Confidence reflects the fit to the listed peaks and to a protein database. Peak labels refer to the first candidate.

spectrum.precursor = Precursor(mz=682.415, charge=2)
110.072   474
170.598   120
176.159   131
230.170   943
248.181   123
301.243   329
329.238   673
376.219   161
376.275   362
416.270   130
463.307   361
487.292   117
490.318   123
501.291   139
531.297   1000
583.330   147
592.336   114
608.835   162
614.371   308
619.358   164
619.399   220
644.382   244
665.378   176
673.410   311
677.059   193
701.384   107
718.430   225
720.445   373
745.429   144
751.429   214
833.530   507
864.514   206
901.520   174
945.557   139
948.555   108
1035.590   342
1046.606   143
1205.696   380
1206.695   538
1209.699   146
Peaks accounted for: y1+ +K(+229.16) (376.275), y2+ +S (463.307), y4+ +GV (619.399), y5+ +T (720.445), y6+ +I (833.530), y7+ +D (948.555), y8+ +S (1035.590), b1+ +(+229.16)-V (329.238), b2+ +S (416.270), b3+ +D (531.297), b4+ +I (644.382), b5+ +T (745.429), b7+ +GV (901.520), a1+ (301.243), p-H2O++ (673.410), whole tag (230.170)
Best match: (+229.16)-VSDITGVSK(+229.16) (99%)
Calculated monoisotopic mass: 1362.8124 Da; Bond coverage: 7 of 8; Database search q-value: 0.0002; From protein: Formate dehydrogenase-N subunit alpha (fdnG, A0ABX6NIA5); Position in protein: 368-376; Residues the ladder does not order: G6-V7
Probably mixed in: (+229.16)-VLGDHLHTNLVENK(+229.16) (3+, m/z 683.06): y2+ (490.318), b4+ (614.371), y3+ (619.358), y4+ (718.430), b5+ (751.429), b6+ (864.514), y6+ (945.557), y7+ (1046.606)

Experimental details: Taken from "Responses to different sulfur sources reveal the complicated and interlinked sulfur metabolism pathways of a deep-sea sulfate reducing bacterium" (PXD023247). Organism of origin: Oceanidesulfovibrio marinus. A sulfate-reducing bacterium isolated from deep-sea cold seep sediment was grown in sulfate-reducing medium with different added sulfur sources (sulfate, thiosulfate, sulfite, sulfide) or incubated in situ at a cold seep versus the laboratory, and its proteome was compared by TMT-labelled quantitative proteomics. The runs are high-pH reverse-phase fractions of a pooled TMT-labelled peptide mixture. Conditions of this sample: run type: fraction series; strain: CS1; material: cells. The digesting enzyme was trypsin. For these measurements the instrument was Q Exactive Plus and fragmentation was done by HCD.